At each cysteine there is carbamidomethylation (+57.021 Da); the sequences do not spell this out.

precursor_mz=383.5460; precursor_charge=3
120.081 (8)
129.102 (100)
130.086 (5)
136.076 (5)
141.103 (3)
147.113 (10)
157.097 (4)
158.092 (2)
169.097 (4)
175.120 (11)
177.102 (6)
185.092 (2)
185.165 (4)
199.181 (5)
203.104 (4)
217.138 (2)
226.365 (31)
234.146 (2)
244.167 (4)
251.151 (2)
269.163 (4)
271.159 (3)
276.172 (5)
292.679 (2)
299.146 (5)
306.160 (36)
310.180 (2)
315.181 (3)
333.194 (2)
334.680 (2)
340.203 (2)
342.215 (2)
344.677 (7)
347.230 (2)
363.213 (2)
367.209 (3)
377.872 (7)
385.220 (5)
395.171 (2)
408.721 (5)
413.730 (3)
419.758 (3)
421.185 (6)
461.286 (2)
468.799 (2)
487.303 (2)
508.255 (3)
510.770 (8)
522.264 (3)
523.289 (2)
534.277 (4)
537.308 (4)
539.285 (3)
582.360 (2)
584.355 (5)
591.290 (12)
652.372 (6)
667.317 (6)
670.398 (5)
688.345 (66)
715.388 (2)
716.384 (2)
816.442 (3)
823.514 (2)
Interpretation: KGFKPGLDMR
ID confidence: almost certain, 99%
Lower-ranked matches: none close
Chemical formula: C51H85N15O13S | Calculated mass: 1147.6172 Da | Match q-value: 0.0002 | Protein: Liprin-beta-1 (PPFIBP1, Q86W92) | Residues: 940-949 | Precursor neutral mass: 1147.616 Da | Order not shown by the fragments: G2-F3
Assigned peaks:
120.081 (8) (F immonium)
129.102 (100) (unknown)
130.086 (5) (unknown)
136.076 (5) (unknown)
141.103 (3) (unknown)
147.113 (10) (unknown)
157.097 (4) (unknown)
158.092 (2) (y1-NH3)
169.097 (4) (b2-NH3)
175.120 (11) (y1)
177.102 (6) (unknown)
185.092 (2) (unknown)
185.165 (4) (unknown)
199.181 (5) (unknown)
203.104 (4) (unknown)
217.138 (2) (unknown)
226.365 (31) (unknown)
234.146 (2) (unknown)
244.167 (4) (unknown)
251.151 (2) (unknown)
269.163 (4) (unknown)
271.159 (3) (b5-NH3++)
276.172 (5) (FK internal)
292.679 (2) (unknown)
299.146 (5) (unknown)
306.160 (36) (y2)
310.180 (2) (unknown)
315.181 (3) (b3-H2O)
333.194 (2) (b3)
334.680 (2) (unknown)
340.203 (2) (unknown)
342.215 (2) (unknown)
344.677 (7) (y6++)
347.230 (2) (unknown)
363.213 (2) (unknown)
367.209 (3) (unknown)
377.872 (7) (prec-NH3+++)
385.220 (5) (unknown)
395.171 (2) (unknown)
408.721 (5) (y7++)
413.730 (3) (b8-NH3++)
419.758 (3) (unknown)
421.185 (6) (y3)
461.286 (2) (b4)
468.799 (2) (unknown)
487.303 (2) (unknown)
508.255 (3) (unknown)
510.770 (8) (y9++)
522.264 (3) (unknown)
523.289 (2) (unknown)
534.277 (4) (y4)
537.308 (4) (unknown)
539.285 (3) (unknown)
582.360 (2) (unknown)
584.355 (5) (unknown)
591.290 (12) (y5)
652.372 (6) (unknown)
667.317 (6) (unknown)
670.398 (5) (unknown)
688.345 (66) (y6)
715.388 (2) (unknown)
716.384 (2) (unknown)
816.442 (3) (y7)
823.514 (2) (unknown)

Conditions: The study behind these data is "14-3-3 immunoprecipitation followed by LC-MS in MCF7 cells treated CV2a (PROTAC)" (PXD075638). The sample was sourced from Homo sapiens. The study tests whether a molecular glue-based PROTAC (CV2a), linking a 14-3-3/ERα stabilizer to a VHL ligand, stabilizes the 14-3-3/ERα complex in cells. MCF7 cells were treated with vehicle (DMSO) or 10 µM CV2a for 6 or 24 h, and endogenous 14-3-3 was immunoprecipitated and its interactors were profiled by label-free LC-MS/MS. Digestion enzyme: trypsin. How were the spectra acquired? On Orbitrap Exploris 480, using HCD.